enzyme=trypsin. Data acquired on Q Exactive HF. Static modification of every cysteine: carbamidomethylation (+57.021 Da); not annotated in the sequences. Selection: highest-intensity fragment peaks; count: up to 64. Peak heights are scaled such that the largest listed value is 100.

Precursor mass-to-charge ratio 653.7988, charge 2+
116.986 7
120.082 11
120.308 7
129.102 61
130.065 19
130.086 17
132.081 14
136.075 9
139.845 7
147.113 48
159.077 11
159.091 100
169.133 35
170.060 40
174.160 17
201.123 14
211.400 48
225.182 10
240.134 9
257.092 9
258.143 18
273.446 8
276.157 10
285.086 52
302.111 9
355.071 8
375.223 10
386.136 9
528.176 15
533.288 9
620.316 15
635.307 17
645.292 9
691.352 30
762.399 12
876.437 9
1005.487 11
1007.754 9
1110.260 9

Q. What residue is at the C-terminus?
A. The residue is lysine (K).

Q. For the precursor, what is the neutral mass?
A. 1305.583 Da, which is the difference m/z − 1.00728 multiplied by 2.

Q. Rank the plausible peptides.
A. WDENAASGTVEK (high)

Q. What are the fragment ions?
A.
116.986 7 unknown
120.082 11 unknown
120.308 7 unknown
129.102 61 y1-H2O
130.065 19 unknown
130.086 17 y1-NH3
132.081 14 unknown
136.075 9 unknown
139.845 7 unknown
147.113 48 y1
159.077 11 internal-AS
159.091 100 W immonium
169.133 35 unknown
170.060 40 unknown
174.160 17 unknown
201.123 14 internal-TV
211.400 48 unknown
225.182 10 unknown
240.134 9 unknown
257.092 9 unknown
258.143 18 y2-H2O
273.446 8 unknown
276.157 10 y2
285.086 52 unknown
302.111 9 b2
355.071 8 unknown
375.223 10 y3
386.136 9 unknown
528.176 15 b4-NH3
533.288 9 y5
620.316 15 y6
635.307 17 unknown
645.292 9 parent-NH3²⁺
691.352 30 y7
762.399 12 y8
876.437 9 y9
1005.487 11 y10
1007.754 9 unknown
1110.260 9 unknown

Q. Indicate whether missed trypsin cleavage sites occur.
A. There are none.

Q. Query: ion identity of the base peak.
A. The m/z 159.091 peak is W immonium, meaning the immonium ion of tryptophan.

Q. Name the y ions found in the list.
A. y1, y2, y3, y5, y6, y7, y8, y9 and y10.

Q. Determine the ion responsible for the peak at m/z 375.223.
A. It is y3 at m/z 375.223: the last 3 residues (VEK), charge 1+.